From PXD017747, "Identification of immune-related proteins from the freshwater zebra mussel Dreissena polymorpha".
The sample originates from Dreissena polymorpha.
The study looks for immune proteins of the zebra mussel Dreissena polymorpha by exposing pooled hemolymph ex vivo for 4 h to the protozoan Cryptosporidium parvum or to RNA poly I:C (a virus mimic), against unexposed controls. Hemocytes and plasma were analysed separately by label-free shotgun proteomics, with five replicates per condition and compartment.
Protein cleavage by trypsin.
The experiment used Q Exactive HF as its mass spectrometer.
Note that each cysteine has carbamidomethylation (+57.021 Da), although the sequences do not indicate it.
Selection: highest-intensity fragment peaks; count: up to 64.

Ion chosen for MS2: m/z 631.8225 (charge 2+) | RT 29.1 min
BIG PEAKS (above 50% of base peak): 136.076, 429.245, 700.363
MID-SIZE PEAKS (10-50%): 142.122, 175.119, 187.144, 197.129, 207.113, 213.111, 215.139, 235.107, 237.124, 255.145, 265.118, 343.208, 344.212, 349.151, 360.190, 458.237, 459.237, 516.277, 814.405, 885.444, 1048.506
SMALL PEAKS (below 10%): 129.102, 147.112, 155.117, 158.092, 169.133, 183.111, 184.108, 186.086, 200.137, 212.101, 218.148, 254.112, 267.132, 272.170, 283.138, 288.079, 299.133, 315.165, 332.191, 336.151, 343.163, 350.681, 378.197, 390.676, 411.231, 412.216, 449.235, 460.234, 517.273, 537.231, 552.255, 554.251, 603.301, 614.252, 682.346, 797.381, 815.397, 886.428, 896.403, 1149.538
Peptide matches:
  ITYANPSSPNAK	secure
Modifications: none
Residues the ladder does not order: none
Annotated peaks: 147.112 is y1; 218.148 is y2; 332.191 is y3; 429.245 is y4; 516.277 is y5; 603.301 is y6; 700.363 is y7; 350.681 is y7(2+); 814.405 is y8; 885.444 is y9; 1048.506 is y10; 1149.538 is y11; 215.139 is b2; 378.197 is b3; 449.235 is b4; 129.102 is y1-H2O; 200.137 is y2-H2O; 315.165 is y3-NH3; 411.231 is y4-H2O; 412.216 is y4-NH3; 682.346 is y7-H2O; 797.381 is y8-NH3; 197.129 is b2-H2O; 360.190 is b3-H2O; 187.144 is a2; 158.092 is internal AN-CO; 184.108 is internal NP-CO; 186.086 is internal AN; 207.113 is internal YA-CO; 212.101 is internal NP; 235.107 is internal YA; 237.124 is internal TY-CO; 265.118 is internal TY; 283.138 is internal ANP; 299.133 is internal NPS; 336.151 is internal TYA; 349.151 is internal YAN; 554.251 is internal PSSPNA; 136.076 is immonium Y